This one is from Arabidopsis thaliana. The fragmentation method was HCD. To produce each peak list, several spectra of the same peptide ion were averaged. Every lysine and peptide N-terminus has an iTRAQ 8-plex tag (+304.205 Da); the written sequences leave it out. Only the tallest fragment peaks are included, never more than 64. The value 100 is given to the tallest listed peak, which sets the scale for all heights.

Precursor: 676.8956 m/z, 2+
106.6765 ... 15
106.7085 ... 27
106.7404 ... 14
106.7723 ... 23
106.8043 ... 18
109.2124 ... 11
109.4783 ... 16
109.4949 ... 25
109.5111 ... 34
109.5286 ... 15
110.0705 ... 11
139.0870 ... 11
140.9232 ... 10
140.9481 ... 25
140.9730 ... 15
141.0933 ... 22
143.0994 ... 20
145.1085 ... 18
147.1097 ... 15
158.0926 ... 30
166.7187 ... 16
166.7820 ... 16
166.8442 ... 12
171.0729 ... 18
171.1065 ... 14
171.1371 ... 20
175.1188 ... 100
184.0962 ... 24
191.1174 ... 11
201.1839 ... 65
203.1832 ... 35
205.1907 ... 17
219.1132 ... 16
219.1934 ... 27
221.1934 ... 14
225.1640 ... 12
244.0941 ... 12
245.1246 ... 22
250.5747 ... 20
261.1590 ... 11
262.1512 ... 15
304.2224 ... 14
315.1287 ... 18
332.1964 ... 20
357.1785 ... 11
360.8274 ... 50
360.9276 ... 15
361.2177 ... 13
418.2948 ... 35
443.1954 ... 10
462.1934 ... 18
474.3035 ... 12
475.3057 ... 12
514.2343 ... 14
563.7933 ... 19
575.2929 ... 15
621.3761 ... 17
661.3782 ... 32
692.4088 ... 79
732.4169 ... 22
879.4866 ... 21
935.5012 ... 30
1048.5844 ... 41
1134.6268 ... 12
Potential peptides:
1. LGADAFLVSR | 0.99
Modifications: only the fixed ones
Calculated mass: 1351.7767 Da
Bonds covered: 7 of 9
Ions assigned:
175.1188  y1+
692.4088  y6+
418.2948  b1+
661.3782  b4+
935.5012  y9+
158.0926  y1-NH3+
732.4169  b5+
245.1246  y2-NH3+
879.4866  b6+
332.1964  int(AFL)
315.1287  int(GADA)
621.3761  y5+
262.1512  y2+
361.2177  y3+
244.0941  int(GAD)
474.3035  y4+